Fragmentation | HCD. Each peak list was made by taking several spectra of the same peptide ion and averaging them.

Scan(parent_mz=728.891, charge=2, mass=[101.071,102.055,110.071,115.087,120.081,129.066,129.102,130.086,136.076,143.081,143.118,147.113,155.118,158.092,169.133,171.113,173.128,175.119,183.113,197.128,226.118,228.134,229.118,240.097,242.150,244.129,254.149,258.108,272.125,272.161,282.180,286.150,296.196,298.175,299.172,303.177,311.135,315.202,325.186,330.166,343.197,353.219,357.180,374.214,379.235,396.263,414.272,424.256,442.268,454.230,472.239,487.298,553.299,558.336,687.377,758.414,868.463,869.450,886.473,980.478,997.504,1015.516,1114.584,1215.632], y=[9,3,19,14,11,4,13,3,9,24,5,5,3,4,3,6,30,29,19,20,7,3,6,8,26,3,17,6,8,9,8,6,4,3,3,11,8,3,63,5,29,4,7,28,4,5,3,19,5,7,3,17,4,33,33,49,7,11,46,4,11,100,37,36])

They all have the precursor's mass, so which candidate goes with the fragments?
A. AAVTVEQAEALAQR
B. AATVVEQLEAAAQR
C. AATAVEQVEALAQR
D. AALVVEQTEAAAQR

Answer: A
In terms of matched b and y ions, the counts are 15 for A, 11 for B, 8 for C and 4 for D.

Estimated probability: 0.99
Identified fragments:
ion	m/z
Imm-Q	101.071
Imm-E	102.055
a2	115.087
b2	143.081
internal AV-CO	143.118
y1-NH3	158.092
internal AV	171.113
y1	175.119
internal VE	229.118
internal EQ-H2O	240.097
b3	242.150
internal AVT-H2O	254.149
internal EQ	258.108
internal AEA	272.125
internal AVT	272.161
y2-NH3	286.150
y2	303.177
a4	315.202
b4-H2O	325.186
internal TVE	330.166
b4	343.197
internal VEQ	357.180
y3	374.214
a5	414.272
b5-H2O	424.256
b5	442.268
y4	487.298
b6-H2O	553.299
y5	558.336
y6	687.377
y7	758.414
y8-H2O	868.463
y8-NH3	869.450
y8	886.473
y9-H2O	997.504
y9	1015.516
y10	1114.584
y11	1215.632